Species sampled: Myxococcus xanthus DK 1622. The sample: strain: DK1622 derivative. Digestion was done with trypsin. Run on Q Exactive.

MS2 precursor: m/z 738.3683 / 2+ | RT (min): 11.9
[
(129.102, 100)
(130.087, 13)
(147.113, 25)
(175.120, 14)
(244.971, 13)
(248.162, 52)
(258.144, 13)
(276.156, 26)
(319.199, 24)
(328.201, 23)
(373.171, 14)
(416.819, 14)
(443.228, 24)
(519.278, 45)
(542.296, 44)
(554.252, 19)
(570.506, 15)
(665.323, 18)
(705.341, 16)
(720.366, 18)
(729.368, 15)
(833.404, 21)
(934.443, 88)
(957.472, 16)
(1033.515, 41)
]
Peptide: KAQDVTGAADAEATK, 99%
Molecular formula: C60H102N18O25
Mass error: -2.9 ppm
Backbone bonds with an ion: 9 of 14
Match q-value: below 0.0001
From protein: Protein HflC (hflC, Q1D7J8)
Taxon: Myxococcus xanthus
Measured neutral mass: 1474.722 Da
Residues the ladder does not order: K1-Q3, G7-A8, A9-D10, A11-E12
Identified fragments: 129.102 y(1)-H2O; 130.087 y(1)-NH3; 147.113 y(1); 248.162 y(2); 258.144 int. VTG; 319.199 y(3); 328.201 b(3); 373.171 int. DVTG; 443.228 b(4); 519.278 y(5); 542.296 b(5); 665.323 b(14) 2+; 705.341 y(7); 729.368 precursor-H2O 2+; 833.404 y(9); 934.443 y(10); 957.472 b(10); 1033.515 y(11)